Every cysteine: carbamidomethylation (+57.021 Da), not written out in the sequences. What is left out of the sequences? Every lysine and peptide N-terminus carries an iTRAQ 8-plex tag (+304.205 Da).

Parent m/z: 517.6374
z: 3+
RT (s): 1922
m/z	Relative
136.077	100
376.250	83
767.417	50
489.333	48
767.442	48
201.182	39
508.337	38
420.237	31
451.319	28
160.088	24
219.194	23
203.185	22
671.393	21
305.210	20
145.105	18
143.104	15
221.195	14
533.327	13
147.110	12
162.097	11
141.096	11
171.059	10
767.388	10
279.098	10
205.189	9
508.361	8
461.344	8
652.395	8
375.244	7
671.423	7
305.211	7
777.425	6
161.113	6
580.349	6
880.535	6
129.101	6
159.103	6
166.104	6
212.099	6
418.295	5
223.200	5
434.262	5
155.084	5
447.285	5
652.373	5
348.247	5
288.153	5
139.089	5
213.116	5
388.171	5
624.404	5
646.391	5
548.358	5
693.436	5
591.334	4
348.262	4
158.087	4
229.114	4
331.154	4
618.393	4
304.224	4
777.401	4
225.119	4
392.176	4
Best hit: AIYDIYGK
Certainty: 0.99
Modified residues: only the fixed ones
Calculated monoisotopic mass: 1549.8966 Da
Mass error: -4.0 ppm
Matched intensity: 44%
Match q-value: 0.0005
Organism: Mus musculus
Peaks accounted for: {"136.077": "imm(Y)", "279.098": "internal YD", "305.211": "whole tag", "376.250": "b1+", "451.319": "y1+", "461.344": "a2+", "489.333": "b2+", "508.337": "y2+", "624.404": "a3+", "652.395": "b3+", "671.393": "y3+", "767.417": "b4+"}

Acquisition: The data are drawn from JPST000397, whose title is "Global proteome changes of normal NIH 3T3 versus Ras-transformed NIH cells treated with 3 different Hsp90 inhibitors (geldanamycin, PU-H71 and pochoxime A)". The sample comes from Mus musculus. The sample: material: cultured fibroblast cells; time: 24 h treatment; medium: DMEM with 10% fetal bovine serum; mixed in run: normal NIH-3T3 and Ras-transformed NIH-3T3 cells treated with vehicle (DMSO), geldanamycin, PU-H71 or pochoxime A. Protease: trypsin. The mass spectrometer used for acquisition was TripleTOF 5600.